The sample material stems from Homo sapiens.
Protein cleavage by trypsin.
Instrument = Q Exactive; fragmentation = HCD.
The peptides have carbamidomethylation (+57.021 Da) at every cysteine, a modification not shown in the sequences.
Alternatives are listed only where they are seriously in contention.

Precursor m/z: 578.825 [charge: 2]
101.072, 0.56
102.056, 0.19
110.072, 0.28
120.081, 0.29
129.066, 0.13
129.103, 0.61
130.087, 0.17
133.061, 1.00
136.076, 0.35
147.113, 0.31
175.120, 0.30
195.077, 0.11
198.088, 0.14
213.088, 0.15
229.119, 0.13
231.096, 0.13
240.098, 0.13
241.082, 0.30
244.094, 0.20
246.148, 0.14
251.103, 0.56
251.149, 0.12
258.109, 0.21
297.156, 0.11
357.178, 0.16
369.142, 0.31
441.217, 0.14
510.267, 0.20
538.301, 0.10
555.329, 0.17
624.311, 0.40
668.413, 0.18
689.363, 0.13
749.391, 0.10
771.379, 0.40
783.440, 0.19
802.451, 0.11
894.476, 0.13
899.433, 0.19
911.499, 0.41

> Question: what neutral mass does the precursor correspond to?
1155.635 Da. Working: subtract the proton mass 1.00728 from the m/z, then multiply by 2.

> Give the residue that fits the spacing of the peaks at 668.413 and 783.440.
For a gap of 115.027, the match is aspartate (D), with residue mass 115.027.

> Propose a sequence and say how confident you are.
KANLQIDQIN
Confidence in the match: confident, 99%
Lower-ranked matches: none in contention

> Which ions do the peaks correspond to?
101.072	imm Q
133.061	y1
229.119	y2-NH3
246.148	y2
297.156	b3-NH3
357.178	y3-NH3
538.301	b5-NH3
555.329	b5
668.413	b6
783.440	b7
894.476	b8-NH3
911.499	b8